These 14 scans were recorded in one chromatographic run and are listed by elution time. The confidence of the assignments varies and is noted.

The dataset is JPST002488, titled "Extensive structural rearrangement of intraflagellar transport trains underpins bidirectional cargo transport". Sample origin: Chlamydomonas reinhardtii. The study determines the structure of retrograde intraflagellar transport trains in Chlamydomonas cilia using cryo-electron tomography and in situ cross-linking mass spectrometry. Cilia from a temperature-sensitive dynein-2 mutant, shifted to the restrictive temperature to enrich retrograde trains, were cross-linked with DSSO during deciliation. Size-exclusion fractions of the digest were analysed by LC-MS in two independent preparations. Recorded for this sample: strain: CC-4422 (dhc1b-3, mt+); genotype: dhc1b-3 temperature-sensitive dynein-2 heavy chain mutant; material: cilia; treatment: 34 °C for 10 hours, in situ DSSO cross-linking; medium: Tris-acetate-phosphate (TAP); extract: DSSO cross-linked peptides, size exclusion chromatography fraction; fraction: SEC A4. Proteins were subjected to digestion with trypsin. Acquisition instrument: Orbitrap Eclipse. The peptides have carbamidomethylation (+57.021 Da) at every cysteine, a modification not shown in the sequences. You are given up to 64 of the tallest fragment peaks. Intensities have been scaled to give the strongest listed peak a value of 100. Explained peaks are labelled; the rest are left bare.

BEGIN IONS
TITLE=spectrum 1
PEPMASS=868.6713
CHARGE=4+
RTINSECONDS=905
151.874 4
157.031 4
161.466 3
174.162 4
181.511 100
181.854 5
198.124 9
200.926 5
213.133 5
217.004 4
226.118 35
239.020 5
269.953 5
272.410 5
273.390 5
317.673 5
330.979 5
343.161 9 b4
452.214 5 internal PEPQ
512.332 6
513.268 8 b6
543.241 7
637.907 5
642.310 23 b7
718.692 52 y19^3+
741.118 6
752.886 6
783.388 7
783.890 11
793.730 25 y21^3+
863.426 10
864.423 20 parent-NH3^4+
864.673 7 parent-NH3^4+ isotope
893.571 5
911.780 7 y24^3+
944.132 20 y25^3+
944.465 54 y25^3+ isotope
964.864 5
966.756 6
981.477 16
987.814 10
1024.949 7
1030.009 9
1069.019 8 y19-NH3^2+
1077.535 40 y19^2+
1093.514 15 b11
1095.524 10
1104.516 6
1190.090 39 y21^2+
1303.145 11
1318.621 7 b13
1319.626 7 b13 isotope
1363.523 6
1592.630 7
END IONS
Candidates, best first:
  VGADGLEPEPQPQPPACQHVQQPNTPERPAAR | low, 60%

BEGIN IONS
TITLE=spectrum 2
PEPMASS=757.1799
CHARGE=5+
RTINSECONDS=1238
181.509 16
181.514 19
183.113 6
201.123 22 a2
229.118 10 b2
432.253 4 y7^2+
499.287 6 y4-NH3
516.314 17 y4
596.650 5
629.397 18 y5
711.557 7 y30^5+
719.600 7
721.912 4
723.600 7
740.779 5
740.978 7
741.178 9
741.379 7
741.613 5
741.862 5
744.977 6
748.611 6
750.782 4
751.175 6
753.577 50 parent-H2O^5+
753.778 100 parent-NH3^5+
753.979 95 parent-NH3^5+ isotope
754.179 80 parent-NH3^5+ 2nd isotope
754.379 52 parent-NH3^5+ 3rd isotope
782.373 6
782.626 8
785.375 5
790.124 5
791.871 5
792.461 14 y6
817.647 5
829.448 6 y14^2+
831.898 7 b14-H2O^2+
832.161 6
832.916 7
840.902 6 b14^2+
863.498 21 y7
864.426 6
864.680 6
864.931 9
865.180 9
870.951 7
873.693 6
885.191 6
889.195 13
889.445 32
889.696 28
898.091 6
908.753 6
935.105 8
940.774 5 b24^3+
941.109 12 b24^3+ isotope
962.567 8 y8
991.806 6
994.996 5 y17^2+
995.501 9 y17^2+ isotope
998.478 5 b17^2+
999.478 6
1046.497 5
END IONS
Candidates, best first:
  EVVEIRNEAQHEM[Oxidation]VLSDESEHDKVVAYLQQLK | fairly high, 90%

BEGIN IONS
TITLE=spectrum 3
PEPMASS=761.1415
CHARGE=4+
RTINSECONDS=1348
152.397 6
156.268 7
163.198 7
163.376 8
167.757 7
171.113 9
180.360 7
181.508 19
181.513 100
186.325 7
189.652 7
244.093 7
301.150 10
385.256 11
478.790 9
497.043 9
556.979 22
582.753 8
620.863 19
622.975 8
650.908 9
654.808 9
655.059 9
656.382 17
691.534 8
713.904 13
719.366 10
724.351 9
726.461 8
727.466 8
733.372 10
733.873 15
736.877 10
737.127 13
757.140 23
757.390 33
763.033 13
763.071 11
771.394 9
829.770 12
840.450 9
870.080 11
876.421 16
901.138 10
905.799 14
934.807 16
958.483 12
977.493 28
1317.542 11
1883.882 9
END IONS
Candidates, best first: no confident match

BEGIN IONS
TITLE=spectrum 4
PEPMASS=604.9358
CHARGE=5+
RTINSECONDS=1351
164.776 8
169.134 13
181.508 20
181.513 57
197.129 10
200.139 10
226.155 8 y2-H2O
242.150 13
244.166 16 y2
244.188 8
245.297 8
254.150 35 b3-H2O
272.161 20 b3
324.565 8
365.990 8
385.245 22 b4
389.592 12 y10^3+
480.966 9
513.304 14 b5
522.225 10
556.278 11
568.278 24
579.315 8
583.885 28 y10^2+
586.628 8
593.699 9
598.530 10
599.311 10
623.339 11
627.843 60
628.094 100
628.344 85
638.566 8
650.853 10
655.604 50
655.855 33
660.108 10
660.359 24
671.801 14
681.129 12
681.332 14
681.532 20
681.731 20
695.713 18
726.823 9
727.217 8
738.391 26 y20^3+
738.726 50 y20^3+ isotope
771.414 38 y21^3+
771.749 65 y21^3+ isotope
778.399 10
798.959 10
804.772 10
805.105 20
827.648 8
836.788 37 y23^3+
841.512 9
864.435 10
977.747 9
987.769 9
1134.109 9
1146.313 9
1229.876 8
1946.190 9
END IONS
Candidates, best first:
  ASLLQPVVEACEKGEAGDVRVEVLVKPK | fairly high, 90%

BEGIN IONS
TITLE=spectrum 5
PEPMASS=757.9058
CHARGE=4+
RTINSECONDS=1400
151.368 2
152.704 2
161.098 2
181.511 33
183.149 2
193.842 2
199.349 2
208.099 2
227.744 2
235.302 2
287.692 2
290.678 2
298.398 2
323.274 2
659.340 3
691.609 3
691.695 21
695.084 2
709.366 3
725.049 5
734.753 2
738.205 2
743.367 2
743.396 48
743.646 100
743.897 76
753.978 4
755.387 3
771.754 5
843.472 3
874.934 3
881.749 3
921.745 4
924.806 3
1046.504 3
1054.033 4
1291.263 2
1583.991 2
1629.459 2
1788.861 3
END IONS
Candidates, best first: not identified

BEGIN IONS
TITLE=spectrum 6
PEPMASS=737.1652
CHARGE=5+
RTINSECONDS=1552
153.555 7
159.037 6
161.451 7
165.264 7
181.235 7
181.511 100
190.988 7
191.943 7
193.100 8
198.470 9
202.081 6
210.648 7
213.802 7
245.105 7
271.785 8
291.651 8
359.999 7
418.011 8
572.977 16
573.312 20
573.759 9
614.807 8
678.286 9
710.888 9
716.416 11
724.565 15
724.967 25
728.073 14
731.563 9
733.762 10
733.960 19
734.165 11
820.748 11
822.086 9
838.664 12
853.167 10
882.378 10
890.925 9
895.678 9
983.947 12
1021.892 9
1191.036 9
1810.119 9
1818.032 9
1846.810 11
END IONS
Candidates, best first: no confident match

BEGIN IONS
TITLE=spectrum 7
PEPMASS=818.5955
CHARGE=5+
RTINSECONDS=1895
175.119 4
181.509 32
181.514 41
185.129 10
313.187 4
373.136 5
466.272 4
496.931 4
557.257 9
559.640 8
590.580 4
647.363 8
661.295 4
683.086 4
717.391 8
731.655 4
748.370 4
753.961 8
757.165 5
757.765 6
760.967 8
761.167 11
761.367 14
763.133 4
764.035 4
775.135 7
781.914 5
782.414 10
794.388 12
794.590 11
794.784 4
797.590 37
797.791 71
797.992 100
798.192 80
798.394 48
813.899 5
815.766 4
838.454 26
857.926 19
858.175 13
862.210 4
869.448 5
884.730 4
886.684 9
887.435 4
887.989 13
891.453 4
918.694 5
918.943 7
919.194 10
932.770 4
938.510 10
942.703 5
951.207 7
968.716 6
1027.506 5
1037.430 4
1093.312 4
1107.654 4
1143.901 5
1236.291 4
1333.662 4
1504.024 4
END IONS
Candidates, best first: unknown

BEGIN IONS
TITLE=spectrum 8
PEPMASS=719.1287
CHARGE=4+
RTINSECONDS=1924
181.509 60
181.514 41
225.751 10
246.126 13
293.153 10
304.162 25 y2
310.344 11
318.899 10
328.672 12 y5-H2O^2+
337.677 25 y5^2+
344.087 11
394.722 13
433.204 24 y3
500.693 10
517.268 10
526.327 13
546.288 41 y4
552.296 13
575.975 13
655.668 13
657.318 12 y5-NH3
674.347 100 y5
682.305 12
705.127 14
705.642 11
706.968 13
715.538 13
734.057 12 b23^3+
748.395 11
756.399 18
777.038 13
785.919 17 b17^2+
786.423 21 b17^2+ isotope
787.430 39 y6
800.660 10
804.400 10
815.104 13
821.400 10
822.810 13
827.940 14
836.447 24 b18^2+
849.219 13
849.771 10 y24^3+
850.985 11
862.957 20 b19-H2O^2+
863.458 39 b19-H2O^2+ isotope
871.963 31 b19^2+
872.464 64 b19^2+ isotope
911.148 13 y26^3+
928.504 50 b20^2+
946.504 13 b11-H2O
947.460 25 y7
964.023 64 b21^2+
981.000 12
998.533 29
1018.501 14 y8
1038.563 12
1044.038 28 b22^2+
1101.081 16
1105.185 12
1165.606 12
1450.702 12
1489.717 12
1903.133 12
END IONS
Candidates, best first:
  AAALGSGHVTVGEAHLVTALACIQLEER | fairly high, 90%

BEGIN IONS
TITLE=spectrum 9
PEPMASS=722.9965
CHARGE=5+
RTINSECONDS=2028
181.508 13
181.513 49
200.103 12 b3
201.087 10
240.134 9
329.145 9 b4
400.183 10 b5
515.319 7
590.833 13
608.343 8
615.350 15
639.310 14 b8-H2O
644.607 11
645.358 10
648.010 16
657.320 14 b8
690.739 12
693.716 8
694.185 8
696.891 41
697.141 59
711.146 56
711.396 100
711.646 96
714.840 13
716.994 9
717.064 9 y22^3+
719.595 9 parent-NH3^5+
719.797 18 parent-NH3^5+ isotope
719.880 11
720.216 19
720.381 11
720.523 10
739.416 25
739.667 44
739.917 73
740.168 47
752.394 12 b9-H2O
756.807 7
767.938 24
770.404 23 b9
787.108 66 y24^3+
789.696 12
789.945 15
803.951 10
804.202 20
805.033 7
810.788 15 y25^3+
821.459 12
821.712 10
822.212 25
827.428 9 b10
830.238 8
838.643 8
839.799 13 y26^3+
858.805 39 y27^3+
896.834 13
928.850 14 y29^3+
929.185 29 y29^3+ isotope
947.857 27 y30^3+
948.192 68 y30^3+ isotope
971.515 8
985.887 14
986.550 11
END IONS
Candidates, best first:
  GAAEAGSLLGPLGSAPLAGHSSVGPLRPLRGGGFGLSAR | fairly high, 90%

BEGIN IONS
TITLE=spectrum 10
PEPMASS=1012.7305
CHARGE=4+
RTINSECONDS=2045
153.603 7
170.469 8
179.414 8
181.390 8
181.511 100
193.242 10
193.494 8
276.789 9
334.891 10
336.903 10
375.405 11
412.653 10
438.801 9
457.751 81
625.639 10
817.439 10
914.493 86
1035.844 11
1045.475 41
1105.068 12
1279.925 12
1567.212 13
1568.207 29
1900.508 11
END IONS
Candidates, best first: no reliable match

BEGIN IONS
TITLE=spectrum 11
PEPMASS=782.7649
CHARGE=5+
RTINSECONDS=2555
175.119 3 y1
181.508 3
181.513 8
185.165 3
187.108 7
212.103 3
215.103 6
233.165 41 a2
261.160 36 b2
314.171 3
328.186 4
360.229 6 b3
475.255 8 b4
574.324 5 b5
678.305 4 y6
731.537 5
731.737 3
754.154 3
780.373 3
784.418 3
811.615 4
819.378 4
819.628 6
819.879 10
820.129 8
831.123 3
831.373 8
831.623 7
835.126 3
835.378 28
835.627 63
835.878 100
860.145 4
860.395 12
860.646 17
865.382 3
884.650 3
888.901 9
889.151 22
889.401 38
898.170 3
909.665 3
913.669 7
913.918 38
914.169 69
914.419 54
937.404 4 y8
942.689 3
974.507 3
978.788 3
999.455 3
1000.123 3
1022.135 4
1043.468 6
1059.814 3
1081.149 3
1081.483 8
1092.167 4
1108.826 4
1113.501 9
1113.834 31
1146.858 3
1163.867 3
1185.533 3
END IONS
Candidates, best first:
  FLVDVPNMEEVVRENIAYHM[Oxidation]AYAHQCVSEASER | very low, 35%
  FLVDVPNM[Oxidation]EEVVRENIAYHMAYAHQCVSEASER | very low, 20%
The site of the modification is ambiguous.

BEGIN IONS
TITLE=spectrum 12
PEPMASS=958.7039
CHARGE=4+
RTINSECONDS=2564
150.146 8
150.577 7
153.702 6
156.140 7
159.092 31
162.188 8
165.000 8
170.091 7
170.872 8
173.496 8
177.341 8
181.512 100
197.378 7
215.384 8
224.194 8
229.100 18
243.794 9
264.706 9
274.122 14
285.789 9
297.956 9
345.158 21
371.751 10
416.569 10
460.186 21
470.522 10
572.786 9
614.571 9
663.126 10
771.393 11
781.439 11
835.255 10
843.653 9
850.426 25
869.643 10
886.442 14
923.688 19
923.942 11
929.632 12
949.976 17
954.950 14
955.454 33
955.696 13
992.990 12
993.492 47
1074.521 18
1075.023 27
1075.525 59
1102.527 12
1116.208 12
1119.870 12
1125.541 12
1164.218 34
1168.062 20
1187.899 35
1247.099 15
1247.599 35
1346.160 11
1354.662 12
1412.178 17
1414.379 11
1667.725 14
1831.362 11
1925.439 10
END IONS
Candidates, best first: no confident match

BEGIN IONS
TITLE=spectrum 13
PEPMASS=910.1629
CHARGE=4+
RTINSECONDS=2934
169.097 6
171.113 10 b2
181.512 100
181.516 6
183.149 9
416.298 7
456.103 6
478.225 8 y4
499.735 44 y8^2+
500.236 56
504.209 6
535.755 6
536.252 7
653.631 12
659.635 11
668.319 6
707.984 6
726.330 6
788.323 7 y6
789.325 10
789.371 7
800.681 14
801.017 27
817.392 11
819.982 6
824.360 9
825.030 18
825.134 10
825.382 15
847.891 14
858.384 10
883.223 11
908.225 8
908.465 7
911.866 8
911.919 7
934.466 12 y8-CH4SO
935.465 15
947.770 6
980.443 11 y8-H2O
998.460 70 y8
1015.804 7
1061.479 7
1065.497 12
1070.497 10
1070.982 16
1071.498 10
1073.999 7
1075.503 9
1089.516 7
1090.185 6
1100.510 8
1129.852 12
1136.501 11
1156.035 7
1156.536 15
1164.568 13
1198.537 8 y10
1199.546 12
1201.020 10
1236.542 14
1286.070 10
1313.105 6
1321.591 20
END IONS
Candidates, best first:
  AVPAMSMAWLHKDSPMAYASYMEAPLYM[Oxidation]TSDR | low, 60%

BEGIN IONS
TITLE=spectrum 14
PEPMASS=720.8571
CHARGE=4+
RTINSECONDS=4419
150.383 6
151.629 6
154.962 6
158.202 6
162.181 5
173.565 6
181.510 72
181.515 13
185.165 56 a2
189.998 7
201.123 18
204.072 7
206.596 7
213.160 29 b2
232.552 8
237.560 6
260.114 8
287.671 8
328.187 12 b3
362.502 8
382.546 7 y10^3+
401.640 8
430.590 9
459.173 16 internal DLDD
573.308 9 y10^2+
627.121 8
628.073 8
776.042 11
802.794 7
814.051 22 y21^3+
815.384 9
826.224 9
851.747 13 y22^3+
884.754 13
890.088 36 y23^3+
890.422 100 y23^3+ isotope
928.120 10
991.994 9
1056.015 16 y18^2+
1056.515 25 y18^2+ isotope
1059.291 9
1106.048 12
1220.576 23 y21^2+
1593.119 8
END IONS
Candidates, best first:
  VIDLDDVEDDIQDIHREIQALAGCK | low, 60%